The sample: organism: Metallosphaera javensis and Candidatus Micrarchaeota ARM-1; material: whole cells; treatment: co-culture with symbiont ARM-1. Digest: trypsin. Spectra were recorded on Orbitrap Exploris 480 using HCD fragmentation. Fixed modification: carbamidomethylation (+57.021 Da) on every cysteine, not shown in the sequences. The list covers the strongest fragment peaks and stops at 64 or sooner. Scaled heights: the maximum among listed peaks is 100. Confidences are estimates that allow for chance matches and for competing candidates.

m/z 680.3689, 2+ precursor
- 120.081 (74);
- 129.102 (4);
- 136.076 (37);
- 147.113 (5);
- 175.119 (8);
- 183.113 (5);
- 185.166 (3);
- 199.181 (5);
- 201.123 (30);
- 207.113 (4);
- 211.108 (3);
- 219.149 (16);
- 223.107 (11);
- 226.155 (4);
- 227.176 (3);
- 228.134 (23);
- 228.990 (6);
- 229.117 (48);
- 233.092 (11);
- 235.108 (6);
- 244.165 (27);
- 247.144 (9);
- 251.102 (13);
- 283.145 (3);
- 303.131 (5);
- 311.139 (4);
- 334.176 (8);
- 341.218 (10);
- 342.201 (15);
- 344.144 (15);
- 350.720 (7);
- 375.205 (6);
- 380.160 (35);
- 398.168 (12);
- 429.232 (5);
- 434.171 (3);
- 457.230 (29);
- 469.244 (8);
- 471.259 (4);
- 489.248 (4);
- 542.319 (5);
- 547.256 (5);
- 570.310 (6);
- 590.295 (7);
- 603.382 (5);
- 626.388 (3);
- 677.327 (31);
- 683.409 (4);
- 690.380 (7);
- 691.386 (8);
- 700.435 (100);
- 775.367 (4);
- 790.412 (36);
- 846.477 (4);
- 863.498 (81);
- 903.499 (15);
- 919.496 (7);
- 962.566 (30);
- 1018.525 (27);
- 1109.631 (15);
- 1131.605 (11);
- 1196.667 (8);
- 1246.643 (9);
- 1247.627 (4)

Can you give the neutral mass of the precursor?
1358.723 Da, where the mass equals 2 times (m/z − 1.00728).

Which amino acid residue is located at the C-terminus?
Arginine, symbol R.

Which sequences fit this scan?
- YSFVYPTTILR | 0.99

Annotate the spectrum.
imm. F at 120.08 | imm. Y at 136.08 | y1 at 175.12 | int. IL-CO at 199.18 | int. SF-CO at 207.11 | int. FV-CO at 219.15 | a2 at 223.11 | int. IL at 227.18 | b2-H2O at 233.09 | int. SF at 235.11 | int. FV at 247.14 | b2 at 251.10 | int. SFV at 334.18 | y6++ at 350.72 | b3-H2O at 380.16 | b3 at 398.17 | y5 at 603.38 | y6-NH3 at 683.41 | y6 at 700.44 | y7-NH3 at 846.48 | y7 at 863.50 | y8 at 962.57 | y9 at 1109.63 | y10 at 1196.67

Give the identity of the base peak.
The ion at m/z 700.435 is y6, corresponding to the last 6 residues (PTTILR), charge 1+.

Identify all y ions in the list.
y1, y5, y6, y7, y8, y9 and y10.

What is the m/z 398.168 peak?
The m/z 398.168 peak is b3, meaning the first 3 residues (YSF), charge 1+.